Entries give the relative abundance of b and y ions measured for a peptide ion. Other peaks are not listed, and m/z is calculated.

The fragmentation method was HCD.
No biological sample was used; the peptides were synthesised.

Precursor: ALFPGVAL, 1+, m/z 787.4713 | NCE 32
132.102: 1 (y1)
185.128: 8 (b2)
203.139: 4 (y2)
302.207: 2 (y3)
332.197: 5 (b3)
359.229: 1 (y4)
456.282: 100 (y5)
486.271: 5 (b5)
585.340: 10 (b6)
603.350: 15 (y6)
656.377: 3 (b7)

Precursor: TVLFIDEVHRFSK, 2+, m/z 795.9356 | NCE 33
147.113: 27 (y1)
201.123: 100 (b2)
234.145: 10 (y2)
314.207: 60 (b3)
381.213: 6 (y3)
461.276: 17 (b4)
537.314: 16 (y4)
565.801: 9 (y9++)
639.336: 17 (y10++)
674.373: 26 (y5)
695.878: 34 (y11++)
773.442: 17 (y6)
902.484: 28 (y7)
1017.511: 61 (y8)
1130.595: 46 (y9)
1277.664: 43 (y10)
1390.748: 22 (y11)

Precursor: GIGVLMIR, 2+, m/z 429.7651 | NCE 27
171.113: 13 (b2)
175.119: 4 (y1)
228.134: 11 (b3)
266.667: 1 (y4++)
288.203: 2 (y2)
327.203: 4 (b4)
419.243: 11 (y3)
440.287: 1 (b5)
532.328: 44 (y4)
631.396: 6 (y5)
688.417: 100 (y6)

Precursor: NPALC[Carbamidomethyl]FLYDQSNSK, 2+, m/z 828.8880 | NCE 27
147.113: 3 (y1)
212.103: 62 (b2)
234.145: 7 (y2)
283.140: 61 (b3)
348.188: 6 (y3)
396.224: 30 (b4)
421.188: 6 (y7++)
435.220: 14 (y4)
556.255: 9 (b5)
563.278: 19 (y5)
631.280: 5 (y10++)
678.305: 30 (y6)
687.822: 3 (y11++)
703.323: 8 (b6)
723.340: 1 (y12++)
771.867: 45 (y13++)
816.407: 12 (b7)
841.369: 52 (y7)
954.453: 39 (y8)
979.471: 4 (b8)
1094.498: 2 (b9)
1101.521: 54 (y9)
1222.556: 2 (b10)
1261.552: 100 (y10)
1309.588: 1 (b11)
1374.636: 57 (y11)
1445.673: 16 (y12)

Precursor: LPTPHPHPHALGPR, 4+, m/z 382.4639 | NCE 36
175.119: 9 (y1)
211.144: 2 (b2)
272.172: 3 (y2)
325.690: 16 (y6++)
329.193: 16 (y3)
373.537: 4 (y10+++)
374.217: 16 (y7++)
405.888: 1 (y11+++)
442.277: 17 (y4)
442.746: 5 (y8++)
491.272: 7 (y9++)
513.314: 39 (y5)
650.373: 15 (y6)
747.426: 100 (y7)
884.485: 9 (y8)
981.538: 37 (y9)
1118.597: 1 (y10)

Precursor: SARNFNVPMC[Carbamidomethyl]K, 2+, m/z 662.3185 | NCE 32
147.113: 19 (y1)
159.076: 1 (b2)
307.143: 89 (y2)
315.178: 7 (b3)
345.670: 6 (b6++)
395.204: 6 (b7++)
429.220: 2 (b4)
438.184: 12 (y3)
443.730: 11 (b8++)
509.250: 1 (b9++)
535.237: 98 (y4)
576.289: 4 (b5)
583.284: 2 (y9++)
634.305: 7 (y5)
690.332: 40 (b6)
748.348: 3 (y6)
789.400: 100 (b7)
886.453: 2 (b8)
895.416: 1 (y7)
1009.459: 2 (y8)
1017.493: 37 (b9)
1177.524: 10 (b10)

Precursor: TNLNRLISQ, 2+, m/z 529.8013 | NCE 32
147.076: 100 (y1)
216.098: 38 (b2)
234.108: 57 (y2)
329.182: 3 (b3)
356.709: 2 (b6++)
599.326: 13 (b5)
616.378: 4 (y5)
712.410: 25 (b6)
730.421: 25 (y6)
825.494: 40 (b7)
843.505: 36 (y7)
912.526: 29 (b8)
957.548: 5 (y8)

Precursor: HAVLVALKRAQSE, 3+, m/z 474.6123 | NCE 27
148.060: 38 (y1)
209.103: 83 (b2)
235.092: 43 (y2)
260.666: 6 (b5++)
296.184: 13 (b6++)
308.172: 28 (b3)
352.726: 2 (b7++)
359.696: 18 (y6++)
363.151: 2 (y3)
421.256: 77 (b4)
451.756: 37 (y8++)
494.824: 15 (b9++)
501.291: 17 (y9++)
520.324: 58 (b5)
530.343: 10 (b10++)
557.833: 26 (y10++)
590.289: 30 (y5)
591.361: 58 (b6)
594.372: 30 (b11++)
607.367: 77 (y11++)
637.888: 16 (b12++)
642.885: 100 (y12++)
704.445: 7 (b7)
718.384: 46 (y6)
831.468: 22 (y7)
902.505: 23 (y8)
1001.574: 5 (y9)
1114.658: 1 (y10)

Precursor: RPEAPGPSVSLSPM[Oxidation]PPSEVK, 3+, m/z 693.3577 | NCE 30
147.113: 29 (y1)
246.181: 13 (y2)
328.684: 5 (y6++)
396.704: 12 (b8++)
402.202: 7 (y7++)
446.238: 6 (b9++)
450.728: 93 (y8++)
454.241: 28 (b4)
489.754: 35 (b10++)
494.244: 20 (y9++)
559.309: 6 (y5)
589.812: 24 (b12++)
608.315: 39 (b6)
656.361: 100 (y6)
687.353: 18 (y13++)
792.400: 33 (b8)
803.397: 9 (y7)
848.435: 7 (y17++)
891.468: 34 (b9)
900.450: 86 (y8)
961.482: 15 (y19++)
966.480: 13 (b19++)
978.500: 29 (b10)
987.482: 49 (y9)
1091.584: 12 (b11)
1100.566: 9 (y10)
1178.616: 34 (b12)
1187.598: 14 (y11)